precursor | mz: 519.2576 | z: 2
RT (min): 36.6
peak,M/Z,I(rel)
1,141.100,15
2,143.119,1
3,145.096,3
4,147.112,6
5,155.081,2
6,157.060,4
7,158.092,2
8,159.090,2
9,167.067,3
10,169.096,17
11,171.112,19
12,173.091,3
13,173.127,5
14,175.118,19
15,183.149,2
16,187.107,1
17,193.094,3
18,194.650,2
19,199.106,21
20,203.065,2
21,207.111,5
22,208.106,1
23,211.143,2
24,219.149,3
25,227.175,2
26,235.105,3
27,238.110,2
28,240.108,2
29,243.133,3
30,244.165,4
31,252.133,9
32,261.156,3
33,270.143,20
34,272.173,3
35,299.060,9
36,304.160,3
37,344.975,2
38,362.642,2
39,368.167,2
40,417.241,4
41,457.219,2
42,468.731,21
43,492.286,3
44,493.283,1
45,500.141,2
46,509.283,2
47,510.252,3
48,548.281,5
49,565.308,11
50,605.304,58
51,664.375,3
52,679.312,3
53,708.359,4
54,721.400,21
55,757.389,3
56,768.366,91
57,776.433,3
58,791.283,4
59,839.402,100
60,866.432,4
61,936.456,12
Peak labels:
  175.118 y1 +R
  304.160 y2 +E
  417.241 y3 +I
  548.281 y4 +M
  605.304 y5 +G
  768.366 y6 +Y
  839.402 y7 +A
  936.456 y8 +P
  468.731 y8 2+
  199.106 b2 +TP
  270.143 b3 +A
  158.092 y1-NH3
  252.133 b3-H2O
  171.112 a2
  510.252 precursor-H2O 2+
  141.100 PA-CO internal
  169.096 PA internal
  207.111 AY-CO internal
  235.105 AY internal
  243.133 IE internal
Sequence: TPAYGMIER, 99%
PTMs: none
Elemental formula: C45H72N12O14S
Matched intensity: 75%
Cleavages seen: 8 of 8
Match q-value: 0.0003
Order not fixed by the main ion series: none

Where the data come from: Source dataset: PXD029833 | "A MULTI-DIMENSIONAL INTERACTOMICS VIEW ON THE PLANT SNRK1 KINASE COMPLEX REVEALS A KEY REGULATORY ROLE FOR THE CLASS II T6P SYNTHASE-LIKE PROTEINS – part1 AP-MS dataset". Sample species: Arabidopsis thaliana. The protease used was trypsin.